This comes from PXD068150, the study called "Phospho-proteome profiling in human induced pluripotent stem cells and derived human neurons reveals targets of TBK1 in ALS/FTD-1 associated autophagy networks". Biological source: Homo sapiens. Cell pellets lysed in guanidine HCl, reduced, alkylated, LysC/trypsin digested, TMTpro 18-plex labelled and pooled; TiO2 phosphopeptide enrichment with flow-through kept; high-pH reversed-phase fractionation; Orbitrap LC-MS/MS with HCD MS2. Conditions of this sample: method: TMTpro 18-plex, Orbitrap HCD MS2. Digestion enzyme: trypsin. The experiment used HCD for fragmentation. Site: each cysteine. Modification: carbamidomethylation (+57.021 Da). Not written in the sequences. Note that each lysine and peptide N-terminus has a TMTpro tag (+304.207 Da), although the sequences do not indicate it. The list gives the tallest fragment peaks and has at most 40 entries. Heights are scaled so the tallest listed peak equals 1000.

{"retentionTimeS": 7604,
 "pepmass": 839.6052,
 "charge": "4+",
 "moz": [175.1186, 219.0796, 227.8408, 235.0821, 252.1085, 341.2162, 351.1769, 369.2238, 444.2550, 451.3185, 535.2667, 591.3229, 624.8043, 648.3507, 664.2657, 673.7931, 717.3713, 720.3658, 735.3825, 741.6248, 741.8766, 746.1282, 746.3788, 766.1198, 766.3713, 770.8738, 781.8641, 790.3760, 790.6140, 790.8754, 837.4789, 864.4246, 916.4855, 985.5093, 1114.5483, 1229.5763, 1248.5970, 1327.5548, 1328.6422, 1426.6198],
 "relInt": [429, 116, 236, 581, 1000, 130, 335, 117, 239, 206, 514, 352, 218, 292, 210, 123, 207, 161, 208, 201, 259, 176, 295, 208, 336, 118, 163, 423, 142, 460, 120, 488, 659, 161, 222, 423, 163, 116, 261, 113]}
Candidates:
#1 DDISEIQS[+79.9663]LAS[+79.9663]DHS[+79.9663]GRS[+79.9663]HDRPPRR (0.75)
Fragment assignments: 175.1186 = y1 | 341.2162 = y5^2 | 535.2667 = b2 | 648.3507 = b3 | 735.3825 = b4 | 864.4246 = b5 | 916.4855 = y7-NH3 | 717.3713 = b4-H2O